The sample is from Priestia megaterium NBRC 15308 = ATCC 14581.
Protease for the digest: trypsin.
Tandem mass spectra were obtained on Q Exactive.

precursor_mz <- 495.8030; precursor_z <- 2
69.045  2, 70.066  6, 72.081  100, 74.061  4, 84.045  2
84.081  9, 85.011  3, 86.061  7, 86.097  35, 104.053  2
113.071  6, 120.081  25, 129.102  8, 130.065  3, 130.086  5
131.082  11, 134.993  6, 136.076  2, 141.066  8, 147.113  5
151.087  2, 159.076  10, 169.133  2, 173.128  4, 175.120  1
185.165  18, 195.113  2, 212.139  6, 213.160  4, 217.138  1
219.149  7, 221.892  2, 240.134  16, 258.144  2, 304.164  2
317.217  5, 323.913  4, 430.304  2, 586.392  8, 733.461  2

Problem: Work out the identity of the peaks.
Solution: 72.081 immonium V | 74.061 immonium T | 84.081 immonium K-17 | 86.097 immonium L/I | 120.081 immonium F | 129.102 y1-18 | 130.086 y1-17 | 131.082 a2 | 141.066 b2-18 | 147.113 y1 | 159.076 b2 | 185.165 int(VL-28) | 213.160 int(VL) | 240.134 b3-18 | 258.144 b3 | 304.164 int(VFG) | 317.217 y3 | 430.304 y4 | 586.392 y6 | 733.461 y7

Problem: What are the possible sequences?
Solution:
1. GTVFGVLGLK (99%)

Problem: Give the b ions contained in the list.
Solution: b2 and b3.

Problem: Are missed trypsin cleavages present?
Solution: There are none.